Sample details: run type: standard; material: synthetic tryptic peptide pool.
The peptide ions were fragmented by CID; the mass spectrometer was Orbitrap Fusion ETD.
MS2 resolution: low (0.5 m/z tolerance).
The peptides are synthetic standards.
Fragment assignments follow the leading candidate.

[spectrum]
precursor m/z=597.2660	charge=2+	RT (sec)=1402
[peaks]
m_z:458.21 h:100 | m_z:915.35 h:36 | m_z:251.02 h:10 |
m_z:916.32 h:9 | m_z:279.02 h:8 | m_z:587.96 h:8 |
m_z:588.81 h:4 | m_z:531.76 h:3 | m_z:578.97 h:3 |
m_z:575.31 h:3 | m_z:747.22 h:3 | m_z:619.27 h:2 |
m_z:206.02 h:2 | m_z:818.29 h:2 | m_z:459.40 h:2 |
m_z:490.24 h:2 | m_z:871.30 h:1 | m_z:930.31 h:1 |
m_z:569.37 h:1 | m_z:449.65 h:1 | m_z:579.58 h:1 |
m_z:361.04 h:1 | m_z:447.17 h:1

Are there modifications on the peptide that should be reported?
No, none.

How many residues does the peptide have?
10 residues.

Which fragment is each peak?
| m/z | ion |
|---|---|
| 490.24 | y4 |
| 619.27 | y5 |
| 747.22 | y6 |
| 915.35 | y8 |
| 458.21 | y8++ |
| 531.76 | y9++ |
| 279.02 | b2 |
| 447.17 | b4 |
| 575.31 | b5 |
| 251.02 | a2 |
| 916.32 | y8 iso1 |

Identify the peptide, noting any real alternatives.
1. MFPAQEEADR - high, 99%

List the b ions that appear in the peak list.
b2, b4 and b5.

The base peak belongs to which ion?
m/z 458.21 is identified as y8++, representing the last 8 residues (PAQEEADR), charge 2+.